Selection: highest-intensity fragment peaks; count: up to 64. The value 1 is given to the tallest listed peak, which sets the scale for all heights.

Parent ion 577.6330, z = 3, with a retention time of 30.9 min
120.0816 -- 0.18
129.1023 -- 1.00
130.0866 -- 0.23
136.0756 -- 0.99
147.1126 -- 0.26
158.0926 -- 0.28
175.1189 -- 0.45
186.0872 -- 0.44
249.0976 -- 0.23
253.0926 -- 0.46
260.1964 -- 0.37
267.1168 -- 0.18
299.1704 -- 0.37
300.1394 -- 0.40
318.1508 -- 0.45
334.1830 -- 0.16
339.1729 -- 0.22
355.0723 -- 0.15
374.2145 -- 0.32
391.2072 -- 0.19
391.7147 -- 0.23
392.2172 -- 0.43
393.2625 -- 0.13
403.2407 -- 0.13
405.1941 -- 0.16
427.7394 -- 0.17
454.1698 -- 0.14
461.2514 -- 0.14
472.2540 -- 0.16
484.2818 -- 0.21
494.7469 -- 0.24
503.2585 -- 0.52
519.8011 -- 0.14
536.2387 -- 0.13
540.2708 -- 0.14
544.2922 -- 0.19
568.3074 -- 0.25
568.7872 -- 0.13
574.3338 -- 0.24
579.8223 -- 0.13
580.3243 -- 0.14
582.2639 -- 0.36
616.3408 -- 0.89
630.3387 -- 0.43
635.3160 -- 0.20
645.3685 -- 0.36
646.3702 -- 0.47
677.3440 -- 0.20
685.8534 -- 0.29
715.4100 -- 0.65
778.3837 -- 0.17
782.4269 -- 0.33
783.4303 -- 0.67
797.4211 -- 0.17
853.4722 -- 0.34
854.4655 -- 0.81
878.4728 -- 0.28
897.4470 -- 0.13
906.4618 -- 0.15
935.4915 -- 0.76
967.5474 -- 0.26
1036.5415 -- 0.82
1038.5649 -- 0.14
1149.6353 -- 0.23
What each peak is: 136.0756 (imm(Y)), 158.0926 (y1-NH3+), 175.1189 (y1+), 253.0926 (b2+), 339.1729 (b7-H2O++), 374.2145 (y3+), 454.1698 (b5+), 503.2585 (y4+), 582.2639 (b6+), 616.3408 (y5+), 677.3440 (b7-H2O+), 715.4100 (y6+), 778.3837 (b8-H2O+), 797.4211 (y15++), 878.4728 (y7+), 935.4915 (y8+), 1036.5415 (y9+), 1149.6353 (y10+)
Peptide matches:
1. HDGGSKITGYVIEAQR - 99%
Modified residues: none; Matched intensity: 38%; Backbone bonds with an ion: 12 of 15; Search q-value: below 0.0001; Protein: Titin (Ttn, A2ASS6); Position in protein: 22779-22794; Measured neutral mass: 1729.877 Da; Residues the ladder does not order: G3-S5, A14-Q15
Probable second peptide in the scan: NALAHALQSAR (2+, m/z 576.32): 186.0872 (b2+), 299.1704 (b3+), 574.3338 (y5+), 645.3685 (y6+), 782.4269 (y7+)

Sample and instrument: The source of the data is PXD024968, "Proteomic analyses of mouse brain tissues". The biological source of the sample is Mus musculus. The proteins were cleaved with trypsin. Spectra were recorded on Q Exactive HF using HCD fragmentation.